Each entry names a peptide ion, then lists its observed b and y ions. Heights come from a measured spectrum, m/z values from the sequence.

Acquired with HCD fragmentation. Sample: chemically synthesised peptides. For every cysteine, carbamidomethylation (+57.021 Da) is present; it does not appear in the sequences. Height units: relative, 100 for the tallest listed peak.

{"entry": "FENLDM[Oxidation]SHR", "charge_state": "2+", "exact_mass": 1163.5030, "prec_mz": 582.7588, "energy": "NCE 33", "msms": [[175.119, 58, "y1"], [273.626, 2, "y4^2"], [277.118, 92, "b2"], [312.178, 14, "y2"], [387.682, 9, "y6^2"], [391.161, 52, "b3"], [399.210, 27, "y3"], [444.703, 23, "y7^2"], [504.245, 6, "b4"], [509.225, 11, "y8^2"], [546.245, 39, "y4"], [619.272, 2, "b5"], [661.272, 89, "y5"], [774.356, 43, "y6"], [853.340, 8, "b7"], [888.399, 100, "y7"], [1017.442, 21, "y8"]]}

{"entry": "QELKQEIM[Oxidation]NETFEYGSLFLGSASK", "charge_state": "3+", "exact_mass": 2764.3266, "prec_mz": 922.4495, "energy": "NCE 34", "msms": [[147.113, 34, "y1"], [234.145, 41, "y2"], [258.108, 71, "b2"], [305.182, 21, "y3"], [371.193, 29, "b3"], [562.320, 36, "y6"], [1102.514, 100, "b18^2"]]}

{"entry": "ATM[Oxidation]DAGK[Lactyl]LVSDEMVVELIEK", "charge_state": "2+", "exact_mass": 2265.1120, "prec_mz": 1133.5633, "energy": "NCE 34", "msms": [[147.113, 72, "y1"], [173.092, 29, "b2"], [276.155, 82, "y2"], [320.127, 14, "b3"], [389.239, 59, "y3"], [435.154, 100, "b4"], [502.324, 81, "y4"], [506.192, 42, "b5"], [563.213, 39, "b6"], [631.366, 79, "y5"], [730.435, 57, "y6"], [763.329, 36, "b7"], [829.503, 23, "y7"], [876.413, 21, "b8"], [1291.645, 42, "y11"], [1390.713, 51, "y12"], [1503.797, 35, "y13"]]}

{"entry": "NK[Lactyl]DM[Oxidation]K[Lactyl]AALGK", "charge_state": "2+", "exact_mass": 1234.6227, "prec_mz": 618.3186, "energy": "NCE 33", "msms": [[147.113, 100, "y1"], [204.134, 5, "y2"], [317.218, 6, "y3"], [388.255, 23, "y4"], [403.726, 13, "y7^2"], [459.293, 25, "y5"], [561.297, 6, "y9^2"], [806.444, 80, "y7"]]}

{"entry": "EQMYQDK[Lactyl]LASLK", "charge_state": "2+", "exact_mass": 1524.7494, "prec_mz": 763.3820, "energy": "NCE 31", "msms": [[147.113, 84, "y1"], [258.108, 100, "b2"], [260.197, 14, "y2"], [347.229, 76, "y3"], [389.149, 12, "b3"], [418.266, 70, "y4"], [531.350, 22, "y5"], [554.753, 16, "b8^2"], [590.271, 3, "b9^2"], [731.466, 29, "y6"], [846.493, 48, "y7"], [974.552, 68, "y8"], [1108.498, 32, "b8"], [1137.615, 83, "y9"], [1268.656, 48, "y10"], [1396.714, 4, "y11"]]}

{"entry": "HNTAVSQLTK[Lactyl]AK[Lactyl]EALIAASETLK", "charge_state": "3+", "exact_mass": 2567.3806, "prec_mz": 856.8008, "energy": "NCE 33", "msms": [[147.113, 100, "y1"], [260.197, 21, "y2"], [361.245, 51, "y3"], [577.319, 33, "y5"], [719.393, 93, "y7"], [738.353, 27, "b7"], [832.477, 57, "y8"], [945.562, 27, "y9"], [1016.599, 37, "y10"], [1145.641, 31, "y11"], [1223.638, 46, "b11"]]}

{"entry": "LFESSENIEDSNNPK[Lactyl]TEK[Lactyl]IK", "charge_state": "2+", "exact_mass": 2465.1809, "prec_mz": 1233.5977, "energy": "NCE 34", "msms": [[261.160, 41, "b2"], [390.202, 15, "b3"], [460.313, 28, "y3"], [589.356, 20, "y4"], [690.403, 36, "y5"], [987.572, 100, "y7"], [1302.690, 26, "y10"], [1546.760, 20, "y12"]]}

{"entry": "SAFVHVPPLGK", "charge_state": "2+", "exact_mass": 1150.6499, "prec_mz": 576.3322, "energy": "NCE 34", "msms": [[147.113, 17, "y1"], [159.076, 9, "b2"], [204.134, 24, "y2"], [306.145, 27, "b3"], [369.700, 4, "b7^2"], [374.229, 16, "y7^2"], [405.213, 3, "b4"], [414.271, 15, "y4"], [423.763, 7, "y8^2"], [497.298, 4, "y9^2"], [511.324, 100, "y5"], [532.816, 2, "y10^2"], [542.272, 24, "b5"], [610.392, 19, "y6"], [641.341, 28, "b6"], [738.393, 3, "b7"], [747.451, 13, "y7"], [846.520, 7, "y8"]]}

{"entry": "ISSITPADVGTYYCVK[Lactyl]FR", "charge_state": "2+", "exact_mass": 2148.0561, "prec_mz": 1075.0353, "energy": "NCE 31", "msms": [[175.119, 94, "y1"], [201.123, 100, "b2"], [288.155, 90, "b3"], [322.187, 50, "y2"], [401.239, 30, "b4"], [502.287, 74, "b5"], [522.303, 87, "y3"], [599.340, 8, "b6"], [621.372, 15, "y4"], [670.377, 2, "b7"], [775.869, 4, "y12^2"], [781.403, 9, "y5"], [785.404, 10, "b8"], [884.472, 12, "b9"], [914.445, 2, "b16^2"], [931.461, 10, "y15^2"], [941.494, 10, "b10"], [974.977, 20, "y16^2"], [1265.598, 32, "y9"], [1364.667, 8, "y10"], [1528.699, 1, "b14"]]}